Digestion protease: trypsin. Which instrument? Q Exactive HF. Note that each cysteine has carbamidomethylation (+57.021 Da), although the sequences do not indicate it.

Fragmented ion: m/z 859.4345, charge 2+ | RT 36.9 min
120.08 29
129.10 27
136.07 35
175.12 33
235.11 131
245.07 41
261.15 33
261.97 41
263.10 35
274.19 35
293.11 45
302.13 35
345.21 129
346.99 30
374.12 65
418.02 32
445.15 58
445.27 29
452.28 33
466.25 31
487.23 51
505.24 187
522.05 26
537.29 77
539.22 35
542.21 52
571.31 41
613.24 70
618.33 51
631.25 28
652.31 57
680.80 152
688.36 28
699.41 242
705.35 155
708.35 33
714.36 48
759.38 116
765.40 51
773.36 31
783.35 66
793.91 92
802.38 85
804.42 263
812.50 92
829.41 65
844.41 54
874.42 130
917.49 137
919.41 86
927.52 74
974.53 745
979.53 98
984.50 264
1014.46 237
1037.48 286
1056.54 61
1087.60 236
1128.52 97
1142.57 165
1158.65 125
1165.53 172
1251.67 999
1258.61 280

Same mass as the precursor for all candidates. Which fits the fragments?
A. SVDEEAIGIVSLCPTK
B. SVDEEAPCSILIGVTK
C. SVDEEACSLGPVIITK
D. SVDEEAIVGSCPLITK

A = SVDEEAIGIVSLCPTK.

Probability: 0.99
Peak assignments:
129.10	y1-H2O
302.13	b3
345.21	y3
374.12	int(DEE)
445.15	int(DEEA)
487.23	y4-H2O
505.24	y4
542.21	b5-H2O
618.33	y5
631.25	b6
705.35	y6
783.35	b8-H2O
804.42	y7
974.53	y9
1087.60	y10
1158.65	y11